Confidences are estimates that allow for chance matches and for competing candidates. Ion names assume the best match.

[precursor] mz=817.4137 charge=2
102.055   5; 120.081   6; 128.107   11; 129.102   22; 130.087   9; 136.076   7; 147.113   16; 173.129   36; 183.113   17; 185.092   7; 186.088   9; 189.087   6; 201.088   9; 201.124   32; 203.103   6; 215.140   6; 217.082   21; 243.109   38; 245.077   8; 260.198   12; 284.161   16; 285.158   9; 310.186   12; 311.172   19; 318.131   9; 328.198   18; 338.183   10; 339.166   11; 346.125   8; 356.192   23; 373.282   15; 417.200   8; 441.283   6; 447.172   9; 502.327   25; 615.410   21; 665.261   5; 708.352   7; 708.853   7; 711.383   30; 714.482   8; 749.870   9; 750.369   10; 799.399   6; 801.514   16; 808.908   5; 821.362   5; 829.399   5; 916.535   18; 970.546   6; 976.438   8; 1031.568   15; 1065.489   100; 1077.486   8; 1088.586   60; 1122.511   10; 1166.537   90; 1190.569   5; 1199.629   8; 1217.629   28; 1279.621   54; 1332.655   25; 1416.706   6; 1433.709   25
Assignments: 147.113 is y1 +K, 260.198 is y2 +L, 373.282 is y3 +L, 502.327 is y4 +E, 615.410 is y5 +I, 714.482 is y6 +V, 801.514 is y7 +S, 916.535 is y8 +D, 1031.568 is y9 +D, 1088.586 is y10 +G, 1217.629 is y11 +E, 1332.655 is y12 +D, 1433.709 is y13 +T, 201.124 is b2 +VT, 417.200 is b4 +TD, 129.102 is y1-H2O, 130.087 is y1-NH3, 1199.629 is y11-H2O, 708.352 is y13-H2O^2+, 708.853 is y13-NH3^2+, 183.113 is b2-H2O, 284.161 is b3-H2O, 173.129 is a2, 808.908 is precursor-NH3^2+, 318.131 is internal-TTD, 346.125 is internal-TDE, 447.172 is internal-TTDE, 102.055 is E immonium
Best match: VTTDEGDDSVIELLK [near certain, 99%]
Molecular formula: C69H116N16O29 | Calculated mass: 1632.8094 Da | Error: +2.1 ppm | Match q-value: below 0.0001 | Protein match: DNA-directed RNA polymerase (rpoB2, Q6LXJ0) | Position in protein: 477-491 | Precursor neutral mass: 1632.813 Da

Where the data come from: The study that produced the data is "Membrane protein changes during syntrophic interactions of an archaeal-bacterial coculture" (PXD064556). Organisms in this study: Nitratidesulfovibrio vulgaris str. Hildenborough and Methanococcus maripaludis S2. Conditions of this sample: treatment: monoculture; material: whole cells; medium: CCMA medium, anaerobic, 37 °C; time: stationary phase. Proteins were digested with trypsin. Precursors were fragmented using HCD; instrument: Orbitrap Exploris 480.